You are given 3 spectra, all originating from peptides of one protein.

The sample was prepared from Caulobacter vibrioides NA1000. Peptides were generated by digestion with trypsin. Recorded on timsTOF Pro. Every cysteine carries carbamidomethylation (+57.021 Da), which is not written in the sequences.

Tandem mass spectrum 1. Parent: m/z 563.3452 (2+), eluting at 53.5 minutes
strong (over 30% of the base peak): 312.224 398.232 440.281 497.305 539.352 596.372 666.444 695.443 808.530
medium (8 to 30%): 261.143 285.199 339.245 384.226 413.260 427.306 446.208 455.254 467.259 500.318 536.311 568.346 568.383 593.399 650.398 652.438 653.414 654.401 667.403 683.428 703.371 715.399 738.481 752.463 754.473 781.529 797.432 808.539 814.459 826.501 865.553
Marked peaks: {"y2 +LE": 261.143, "y8": 715.399, "y9 +V": 814.459, "b3 +LVV": 312.224, "b6 +VGA": 539.352, "b7 +G": 596.372, "b8 +V": 695.443, "b9 +I": 808.530, "b10 +G": 865.553}
Proposed peptides:
  LVVVGAGVIGLE (confidence 99%)

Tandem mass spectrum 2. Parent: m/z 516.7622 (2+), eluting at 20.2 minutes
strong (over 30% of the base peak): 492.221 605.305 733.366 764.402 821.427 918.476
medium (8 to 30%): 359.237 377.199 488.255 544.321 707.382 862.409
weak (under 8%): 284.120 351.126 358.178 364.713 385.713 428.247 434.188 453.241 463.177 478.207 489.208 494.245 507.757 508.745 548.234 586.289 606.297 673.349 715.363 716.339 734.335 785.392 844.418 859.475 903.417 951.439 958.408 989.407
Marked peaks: {"y3 +AIR": 359.237, "y5 +NA": 544.321, "y6 +Y": 707.382, "y7 +G": 764.402, "y8 +G": 821.427, "y9 +P": 918.476, "y10^2 +G": 488.255, "b6": 489.208, "precursor-H2O^2": 507.757}
Proposed peptides:
  GGPGGYNAAIR (confidence 99%)

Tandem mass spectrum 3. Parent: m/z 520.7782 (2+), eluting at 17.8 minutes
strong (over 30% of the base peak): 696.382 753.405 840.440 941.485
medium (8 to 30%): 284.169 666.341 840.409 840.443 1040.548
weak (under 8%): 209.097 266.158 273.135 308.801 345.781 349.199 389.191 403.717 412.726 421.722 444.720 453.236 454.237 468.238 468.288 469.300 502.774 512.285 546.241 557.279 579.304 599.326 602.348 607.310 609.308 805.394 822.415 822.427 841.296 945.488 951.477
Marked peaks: {"y2 +HK": 284.169, "y4 +LA": 468.288, "y5 +M": 599.326, "y6 +P": 696.382, "y7 +G": 753.405, "y8 +S": 840.440, "y9 +T": 941.485, "y2-H2O": 266.158, "y8-H2O": 822.427, "precursor": 1040.548}
Proposed peptides:
  VTSGPMLAHK (confidence 99%)

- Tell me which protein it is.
  Dihydrolipoyl dehydrogenase (CCNA_00346, A0A0H3C3C8).

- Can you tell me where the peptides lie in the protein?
  GGPGGYNAAIR (11-21), LVVVGAGVIGLE (177-188), VTSGPMLAHK (314-323).

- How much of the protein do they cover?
  Sequence coverage: 33/466 residues, 7%.